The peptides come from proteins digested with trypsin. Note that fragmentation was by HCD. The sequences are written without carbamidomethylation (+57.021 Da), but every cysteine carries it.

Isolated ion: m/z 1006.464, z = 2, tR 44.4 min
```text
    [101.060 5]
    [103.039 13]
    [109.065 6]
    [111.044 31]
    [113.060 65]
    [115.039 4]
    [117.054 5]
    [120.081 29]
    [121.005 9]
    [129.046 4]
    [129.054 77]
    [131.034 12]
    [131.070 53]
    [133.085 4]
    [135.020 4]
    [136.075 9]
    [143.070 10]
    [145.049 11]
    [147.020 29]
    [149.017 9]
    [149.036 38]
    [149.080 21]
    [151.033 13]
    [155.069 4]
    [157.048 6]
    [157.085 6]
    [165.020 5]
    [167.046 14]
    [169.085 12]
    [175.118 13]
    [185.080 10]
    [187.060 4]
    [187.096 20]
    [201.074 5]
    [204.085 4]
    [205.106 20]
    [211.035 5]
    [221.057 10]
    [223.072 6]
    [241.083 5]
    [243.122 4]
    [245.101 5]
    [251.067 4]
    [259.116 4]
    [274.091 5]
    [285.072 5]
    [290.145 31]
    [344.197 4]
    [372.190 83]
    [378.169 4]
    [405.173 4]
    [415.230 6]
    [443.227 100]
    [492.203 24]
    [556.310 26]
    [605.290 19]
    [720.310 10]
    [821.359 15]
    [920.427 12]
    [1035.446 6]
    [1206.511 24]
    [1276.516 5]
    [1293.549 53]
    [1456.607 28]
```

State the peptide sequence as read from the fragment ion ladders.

The neutral mass is 2010.913 Da for the 2+ precursor at m/z 1006.464.

Stepping through the y ions from the C-terminus, beginning from water plus a proton (19.018):
y1 175.118: +156.100 = R
y2 290.145: +115.027 = D
y3 405.173: +115.028 = D
y4 492.203: +87.030 = S
y5 605.290: +113.087 = L/I
y6 720.310: +115.020 = D
y7 821.359: +101.049 = T
y8 920.427: +99.068 = V
y9 1035.446: +115.019 = D
y11 1206.511: +171.065 = tentatively G + N, order unknown
y12 1293.549: +87.038 = S
y13 1456.607: +163.058 = Y
End of the y ladder to MH+: 555.31 = a gap (residues unknown)

Beginning at a proton (1.007), read the b ions from the N-terminus:
b? 372.190: +371.183 = a gap (residues unknown)
b? 443.227: +71.037 = A
b? 556.310: +113.083 = L/I

Combined: {371.183}ALYS{171.065}DVTDLSDDR. These steps give only the mass of each gap. Each L may be isoleucine.

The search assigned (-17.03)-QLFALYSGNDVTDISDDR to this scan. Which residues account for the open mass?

(-17.03)-QLF accounts for the 371.183 gap (calc. 371.185).
GN accounts for the 171.065 gap (calc. 171.064).
Whole peptide: calculated 2010.917 Da, measured 2010.913.

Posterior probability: 0.99
Peak labels: y1 (175.12); y2 (290.15); y3 (405.17); y4 (492.20); y5 (605.29); y6 (720.31); y7 (821.36); y8 (920.43); y9 (1035.45); y11 (1206.51); y12 (1293.55); y13 (1456.61); b3 (372.19); b4 (443.23); b5 (556.31); y12-NH3 (1276.52); a3 (344.20); a4 (415.23); imm F (120.08); imm Y (136.08)